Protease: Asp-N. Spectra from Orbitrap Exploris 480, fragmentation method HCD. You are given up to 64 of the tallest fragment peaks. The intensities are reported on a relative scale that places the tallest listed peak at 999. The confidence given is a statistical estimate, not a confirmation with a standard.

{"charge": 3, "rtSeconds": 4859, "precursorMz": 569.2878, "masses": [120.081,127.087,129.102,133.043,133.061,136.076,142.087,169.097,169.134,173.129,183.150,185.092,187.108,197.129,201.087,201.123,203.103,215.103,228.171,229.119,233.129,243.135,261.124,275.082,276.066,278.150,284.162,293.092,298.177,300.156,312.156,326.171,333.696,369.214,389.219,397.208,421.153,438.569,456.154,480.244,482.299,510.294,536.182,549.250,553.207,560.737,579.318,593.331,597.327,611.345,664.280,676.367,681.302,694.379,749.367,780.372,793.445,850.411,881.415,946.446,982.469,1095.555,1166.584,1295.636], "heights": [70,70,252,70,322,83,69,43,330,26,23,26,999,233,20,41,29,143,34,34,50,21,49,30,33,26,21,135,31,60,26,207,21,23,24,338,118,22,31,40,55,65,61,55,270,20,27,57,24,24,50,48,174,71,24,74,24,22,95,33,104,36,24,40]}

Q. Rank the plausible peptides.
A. DVPVEALTTVKPYC(cam)N, probability 99%

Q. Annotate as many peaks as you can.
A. 133.043 (imm(C(cam))), 133.061 (y1), 136.076 (imm(Y)), 169.134 (int. VP-CO), 173.129 (int. TV-CO), 185.092 (int. TT-H2O), 187.108 (a2), 197.129 (int. VP), 201.087 (int. EA), 201.123 (int. TV), 203.103 (int. TT), 215.103 (b2), 228.171 (int. VK), 229.119 (int. VE), 233.129 (int. PY-CO), 261.124 (int. PY), 275.082 (y2-H2O), 276.066 (y2-NH3), 284.162 (a3), 293.092 (y2), 300.156 (int. VEA), 312.156 (b3), 326.171 (int. PVE), 389.219 (int. KPY), 397.208 (int. PVEA), 421.153 (int. PYC(cam)), 456.154 (y3), 510.294 (int. PVEAL), 536.182 (y4-NH3), 549.250 (int. KPYC(cam)), 553.207 (y4), 611.345 (int. PVEALT), 664.280 (y5-NH3), 681.302 (y5), 780.372 (y6), 881.415 (y7), 982.469 (y8), 1095.555 (y9), 1166.584 (y10), 1295.636 (y11)